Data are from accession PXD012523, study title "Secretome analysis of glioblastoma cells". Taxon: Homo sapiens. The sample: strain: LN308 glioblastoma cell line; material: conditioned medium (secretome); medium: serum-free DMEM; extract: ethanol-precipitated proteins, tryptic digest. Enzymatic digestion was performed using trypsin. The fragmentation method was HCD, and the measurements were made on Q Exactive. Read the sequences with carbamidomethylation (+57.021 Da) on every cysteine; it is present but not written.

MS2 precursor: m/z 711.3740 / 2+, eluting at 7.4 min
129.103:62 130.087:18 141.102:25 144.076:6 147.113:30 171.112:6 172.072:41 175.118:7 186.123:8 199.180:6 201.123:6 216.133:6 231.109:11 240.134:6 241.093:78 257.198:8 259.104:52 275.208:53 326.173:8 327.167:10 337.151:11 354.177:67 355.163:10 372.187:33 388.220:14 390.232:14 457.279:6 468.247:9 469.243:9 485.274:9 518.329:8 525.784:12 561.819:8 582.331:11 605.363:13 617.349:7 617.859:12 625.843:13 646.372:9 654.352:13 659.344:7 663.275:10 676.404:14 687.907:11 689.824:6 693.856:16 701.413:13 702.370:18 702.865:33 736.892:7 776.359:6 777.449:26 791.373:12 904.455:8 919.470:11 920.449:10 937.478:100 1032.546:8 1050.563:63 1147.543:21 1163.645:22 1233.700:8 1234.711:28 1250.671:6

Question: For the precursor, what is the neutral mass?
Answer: 1420.733 Da, i.e. (m/z − 1.00728) × 2.

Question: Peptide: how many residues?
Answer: Its length is 13 residues.

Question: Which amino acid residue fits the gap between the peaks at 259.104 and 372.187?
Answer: The step is 113.083; leucine or isoleucine (L/I) has residue mass 113.084 and matches it.

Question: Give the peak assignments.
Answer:
129.103	y1-H2O
130.087	y1-NH3
144.076	a2
147.113	y1
172.072	b2
201.123	int SL
216.133	int SK
231.109	a3
241.093	b3-H2O
257.198	y2-H2O
259.104	b3
275.208	y2
354.177	b4-H2O
355.163	b4-NH3
372.187	b4
388.220	int TASK
390.232	y3
457.279	a5
468.247	b5-NH3
469.243	y8^2
485.274	b5
518.329	y4
525.784	y9^2
582.331	y10^2
605.363	y5
625.843	y11^2
654.352	y12^2
676.404	y6
702.370	p-H2O^2
702.865	p-NH3^2
777.449	y7
919.470	y8-H2O
920.449	y8-NH3
937.478	y8
1032.546	y9-H2O
1050.563	y9
1147.543	b11
1163.645	y10
1250.671	y11

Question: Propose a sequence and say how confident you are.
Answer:
1) NGSLICTASKDKK 0.99